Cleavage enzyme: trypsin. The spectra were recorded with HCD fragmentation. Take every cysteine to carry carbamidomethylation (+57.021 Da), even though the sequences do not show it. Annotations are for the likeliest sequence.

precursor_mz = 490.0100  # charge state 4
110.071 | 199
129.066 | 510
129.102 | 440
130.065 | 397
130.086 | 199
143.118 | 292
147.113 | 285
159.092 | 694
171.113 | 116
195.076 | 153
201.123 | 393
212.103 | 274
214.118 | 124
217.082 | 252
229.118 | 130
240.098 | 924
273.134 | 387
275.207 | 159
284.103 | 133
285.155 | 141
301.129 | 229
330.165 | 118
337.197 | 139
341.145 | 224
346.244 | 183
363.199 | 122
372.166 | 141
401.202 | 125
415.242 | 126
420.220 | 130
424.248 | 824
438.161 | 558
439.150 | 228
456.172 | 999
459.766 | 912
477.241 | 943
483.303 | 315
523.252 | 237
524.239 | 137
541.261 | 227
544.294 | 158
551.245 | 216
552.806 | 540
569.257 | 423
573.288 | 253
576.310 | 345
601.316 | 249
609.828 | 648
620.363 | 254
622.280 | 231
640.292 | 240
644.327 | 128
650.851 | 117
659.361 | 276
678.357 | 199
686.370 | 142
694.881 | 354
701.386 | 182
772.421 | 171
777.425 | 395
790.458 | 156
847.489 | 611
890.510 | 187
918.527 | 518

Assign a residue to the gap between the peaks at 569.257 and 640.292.
Observed 71.035, residue mass 71.037, matched to alanine (A).

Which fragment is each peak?
y1 147.113, y2 275.207, y3 346.244, y4 483.303, y5 620.363, y8 847.489, y8^2+ 424.248, y9 918.527, y9^2+ 459.766, y10^2+ 552.806, y11^2+ 609.828, y12^2+ 659.361, y13^2+ 694.881, b2 240.098, b3 341.145, b4 456.172, b5 569.257, b6 640.292, y1-18 129.102, y1-17 130.086, y10-17^2+ 544.294, y11-17^2+ 601.316, y12-17^2+ 650.851, y13-17^2+ 686.370, b4-18 438.161, b4-17 439.150, b5-18 551.245, b6-18 622.280, a2 212.103, a5 541.261, int. AG 129.066, int. AV-28 143.118, int. AV 171.113, int. DI-28 201.123, int. VN 214.118, int. TD 217.082, int. DI 229.118, int. NW-28 273.134, int. AVN 285.155, int. NW 301.129, int. TDI 330.165, int. HAK 337.197, int. NWA 372.166, int. TDIA 401.202, imm. H 110.071, imm. W 159.092

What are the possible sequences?
(pyro)-QQTDIAVNWAGGLHHAKK [90%]